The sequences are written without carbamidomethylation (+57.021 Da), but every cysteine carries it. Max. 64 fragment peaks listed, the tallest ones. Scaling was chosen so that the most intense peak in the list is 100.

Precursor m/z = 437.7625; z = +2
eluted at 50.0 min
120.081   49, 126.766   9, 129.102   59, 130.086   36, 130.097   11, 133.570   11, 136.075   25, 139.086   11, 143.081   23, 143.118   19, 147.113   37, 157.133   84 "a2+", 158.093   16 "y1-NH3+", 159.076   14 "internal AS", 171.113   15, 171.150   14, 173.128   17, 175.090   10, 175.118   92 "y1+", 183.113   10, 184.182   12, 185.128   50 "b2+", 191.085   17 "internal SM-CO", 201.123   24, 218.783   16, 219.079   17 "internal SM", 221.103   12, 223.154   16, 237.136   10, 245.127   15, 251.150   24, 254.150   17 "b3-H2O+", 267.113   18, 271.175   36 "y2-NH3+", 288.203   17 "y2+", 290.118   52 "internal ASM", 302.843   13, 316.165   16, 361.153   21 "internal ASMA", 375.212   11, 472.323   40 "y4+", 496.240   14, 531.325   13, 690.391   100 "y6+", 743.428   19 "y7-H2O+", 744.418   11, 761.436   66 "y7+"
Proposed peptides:
1. IASMAIIR	98%
PTMs: none
Formula: C38H71N11O10S
Calculated mass: 873.5106 Da
Matched intensity: 53%
Taxon: Proteus mirabilis
Observed mass: 873.510 Da
Residues whose order the peaks leave open: S3-M4, A5-I6

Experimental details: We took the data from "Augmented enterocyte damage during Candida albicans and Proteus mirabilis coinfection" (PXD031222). Organisms in this study: Candida albicans and Proteus mirabilis HI4320. Protease used: trypsin. Recorded on Q Exactive HF.